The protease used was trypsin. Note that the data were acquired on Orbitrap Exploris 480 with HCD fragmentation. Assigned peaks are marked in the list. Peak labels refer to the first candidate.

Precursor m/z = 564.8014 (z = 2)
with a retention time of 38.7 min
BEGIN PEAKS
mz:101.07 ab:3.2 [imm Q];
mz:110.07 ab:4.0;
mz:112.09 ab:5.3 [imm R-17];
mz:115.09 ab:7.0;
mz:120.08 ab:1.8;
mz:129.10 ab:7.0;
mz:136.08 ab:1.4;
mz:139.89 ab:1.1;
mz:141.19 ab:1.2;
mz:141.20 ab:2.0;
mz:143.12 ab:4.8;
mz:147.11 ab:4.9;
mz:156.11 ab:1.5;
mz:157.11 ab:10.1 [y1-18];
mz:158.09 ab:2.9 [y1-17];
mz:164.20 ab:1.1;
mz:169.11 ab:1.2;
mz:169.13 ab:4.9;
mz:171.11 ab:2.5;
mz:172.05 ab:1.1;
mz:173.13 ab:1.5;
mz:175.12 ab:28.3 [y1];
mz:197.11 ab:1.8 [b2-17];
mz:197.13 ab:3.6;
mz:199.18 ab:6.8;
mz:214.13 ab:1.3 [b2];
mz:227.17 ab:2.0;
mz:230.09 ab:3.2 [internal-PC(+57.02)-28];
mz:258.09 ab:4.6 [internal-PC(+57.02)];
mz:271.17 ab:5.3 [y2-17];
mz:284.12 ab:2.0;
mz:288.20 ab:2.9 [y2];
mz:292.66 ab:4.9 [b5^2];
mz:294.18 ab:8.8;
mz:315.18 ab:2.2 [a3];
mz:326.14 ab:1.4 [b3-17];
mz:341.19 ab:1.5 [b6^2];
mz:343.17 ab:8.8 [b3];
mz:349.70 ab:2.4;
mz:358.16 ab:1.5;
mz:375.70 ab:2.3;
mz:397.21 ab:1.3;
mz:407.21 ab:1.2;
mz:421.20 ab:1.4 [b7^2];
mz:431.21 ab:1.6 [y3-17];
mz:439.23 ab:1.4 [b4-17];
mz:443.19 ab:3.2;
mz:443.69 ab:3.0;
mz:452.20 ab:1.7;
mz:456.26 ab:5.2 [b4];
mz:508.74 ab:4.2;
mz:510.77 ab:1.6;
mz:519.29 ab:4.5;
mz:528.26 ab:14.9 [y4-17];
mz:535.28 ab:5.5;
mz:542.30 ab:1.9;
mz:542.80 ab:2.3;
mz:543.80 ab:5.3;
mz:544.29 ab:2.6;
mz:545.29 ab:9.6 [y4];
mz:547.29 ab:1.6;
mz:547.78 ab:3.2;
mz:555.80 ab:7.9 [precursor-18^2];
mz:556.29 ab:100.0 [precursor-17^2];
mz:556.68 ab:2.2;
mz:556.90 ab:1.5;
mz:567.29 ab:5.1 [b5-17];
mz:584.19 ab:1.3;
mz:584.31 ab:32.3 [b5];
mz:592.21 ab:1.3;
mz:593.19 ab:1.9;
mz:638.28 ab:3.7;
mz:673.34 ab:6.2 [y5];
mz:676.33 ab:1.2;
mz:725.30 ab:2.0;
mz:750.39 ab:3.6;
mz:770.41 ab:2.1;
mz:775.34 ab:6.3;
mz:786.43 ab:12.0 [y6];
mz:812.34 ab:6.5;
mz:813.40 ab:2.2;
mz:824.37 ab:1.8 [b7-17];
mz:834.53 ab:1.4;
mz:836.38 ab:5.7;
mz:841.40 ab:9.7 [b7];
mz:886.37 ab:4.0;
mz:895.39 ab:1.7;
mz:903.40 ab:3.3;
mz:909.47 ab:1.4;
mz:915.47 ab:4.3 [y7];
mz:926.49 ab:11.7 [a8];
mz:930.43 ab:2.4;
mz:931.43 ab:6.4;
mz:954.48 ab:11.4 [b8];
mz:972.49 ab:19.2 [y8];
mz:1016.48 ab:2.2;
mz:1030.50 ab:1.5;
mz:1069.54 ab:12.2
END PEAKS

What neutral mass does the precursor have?
It is 1127.588 Da, since (m/z − 1.00728) × 2 gives that value.

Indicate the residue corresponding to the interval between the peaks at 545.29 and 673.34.
Delta = 128.05; match: glutamine (Q) (residue mass 128.06).

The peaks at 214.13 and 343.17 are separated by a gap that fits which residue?
Delta = 129.04; match: glutamate (E) (residue mass 129.04).

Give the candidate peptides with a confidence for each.
RGEIQPC(+57.02)IR
Estimated probability: 0.99
Probably mixed in: LLQHNDDFK, 2+, precursor 565.29. Ions: 147.11 y1; 294.18 y2; 638.28 y5; 775.34 y6; 903.40 y7; 1016.48 y8